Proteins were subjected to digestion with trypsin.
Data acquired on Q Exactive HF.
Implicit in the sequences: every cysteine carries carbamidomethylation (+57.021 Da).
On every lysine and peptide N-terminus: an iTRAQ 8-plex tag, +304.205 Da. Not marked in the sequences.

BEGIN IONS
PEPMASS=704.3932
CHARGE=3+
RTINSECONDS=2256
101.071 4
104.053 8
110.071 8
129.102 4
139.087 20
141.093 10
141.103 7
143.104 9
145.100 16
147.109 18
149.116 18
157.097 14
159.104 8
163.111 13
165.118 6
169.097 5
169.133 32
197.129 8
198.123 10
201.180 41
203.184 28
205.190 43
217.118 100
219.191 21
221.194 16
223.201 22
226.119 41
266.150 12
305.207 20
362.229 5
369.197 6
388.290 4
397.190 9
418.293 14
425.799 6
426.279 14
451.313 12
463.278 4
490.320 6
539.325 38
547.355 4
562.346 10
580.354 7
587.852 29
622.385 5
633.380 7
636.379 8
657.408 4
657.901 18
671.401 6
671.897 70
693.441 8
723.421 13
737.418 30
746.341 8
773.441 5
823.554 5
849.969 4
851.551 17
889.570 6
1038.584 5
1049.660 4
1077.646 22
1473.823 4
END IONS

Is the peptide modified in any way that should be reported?
No, none.

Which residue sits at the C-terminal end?
T, threonine.

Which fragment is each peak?
217.118 y(2) +PT, 362.229 b(1) +G, 851.551 b(3) +GK, 426.279 b(3)^2+, 1077.646 b(5) +PE, 539.325 b(5)^2+, 587.852 b(6)^2+ +P, 636.379 b(7)^2+ +P, 671.897 b(8)^2+ +A, 1473.823 b(9) +M, 737.418 b(9)^2+, 849.969 b(11)^2+ +PQ, 823.554 a(3), 266.150 int(PPA), 397.190 int(PPAM), 101.071 imm(Q), 104.053 imm(M)

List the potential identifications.
GGKPEPPAMPQPVPT, 99%

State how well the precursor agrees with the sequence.
Since the calculated m/z is 704.3975, the error works out to -6.1 ppm.

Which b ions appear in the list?
b1, b3, b5, b6, b7, b8, b9 and b11.